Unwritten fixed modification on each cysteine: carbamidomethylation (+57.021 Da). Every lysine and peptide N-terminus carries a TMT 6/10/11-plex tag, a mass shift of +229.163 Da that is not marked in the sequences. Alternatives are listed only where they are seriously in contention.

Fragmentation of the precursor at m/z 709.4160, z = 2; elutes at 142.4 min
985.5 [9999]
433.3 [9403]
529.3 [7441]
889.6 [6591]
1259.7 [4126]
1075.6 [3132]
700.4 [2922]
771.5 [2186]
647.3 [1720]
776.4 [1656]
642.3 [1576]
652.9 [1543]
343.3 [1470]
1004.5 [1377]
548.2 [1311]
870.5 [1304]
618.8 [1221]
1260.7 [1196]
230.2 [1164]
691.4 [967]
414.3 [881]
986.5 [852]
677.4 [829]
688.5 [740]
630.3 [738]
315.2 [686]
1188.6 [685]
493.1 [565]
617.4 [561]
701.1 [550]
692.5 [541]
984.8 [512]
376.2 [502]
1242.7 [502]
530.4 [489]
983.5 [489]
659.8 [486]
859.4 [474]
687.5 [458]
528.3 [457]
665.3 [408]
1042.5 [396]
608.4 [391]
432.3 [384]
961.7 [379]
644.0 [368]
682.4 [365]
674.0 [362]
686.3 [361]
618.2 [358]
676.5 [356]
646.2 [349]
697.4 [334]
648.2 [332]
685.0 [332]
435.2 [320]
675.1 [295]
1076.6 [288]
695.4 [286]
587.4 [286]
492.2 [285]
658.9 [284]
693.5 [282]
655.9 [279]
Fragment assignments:
376.2 y_1 +K
433.3 y_2 +G
548.2 y_3 +D
647.3 y_4 +V
776.4 y_5 +E
889.6 y_6 +I
1004.5 y_7 +D
1075.6 y_8 +A
343.3 b_1 +I
414.3 b_2 +A
529.3 b_3 +D
642.3 b_4 +I
771.5 b_5 +E
870.5 b_6 +V
985.5 b_7 +D
1042.5 b_8 +G
630.3 y_4-NH3
315.2 a_1
700.4 parent-H2O++
648.2 y_4 isotope
1076.6 y_8 isotope
Plausible peptides:
  IADIEVDGK - 0.99
Modified residues: only the fixed ones
Mass error: -3.9 ppm
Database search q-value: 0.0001
Source protein: Ras homolog family member C (Rhoc, A0ABZ3NNM4)
Observed mass: 1416.817 Da
Termini: one end was not made by the enzyme
Residues whose order the peaks leave open: none

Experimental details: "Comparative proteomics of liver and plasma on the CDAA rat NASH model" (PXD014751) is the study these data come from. In terms of species, the sample is from Rattus norvegicus. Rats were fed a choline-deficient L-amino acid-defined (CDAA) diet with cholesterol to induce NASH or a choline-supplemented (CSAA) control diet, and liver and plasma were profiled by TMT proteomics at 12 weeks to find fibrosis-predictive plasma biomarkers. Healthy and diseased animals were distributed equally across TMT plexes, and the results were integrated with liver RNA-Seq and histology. Recorded for this sample: strain: Han Wistar (RjHan:WI); time: 12 weeks on diet; diet: CDAA and CSAA animals mixed in one TMT plex. Protein cleavage by trypsin. MS/MS on Orbitrap Fusion Lumos, fragmentation by CID. Low-resolution MS/MS; allow 0.5 m/z on fragment masses.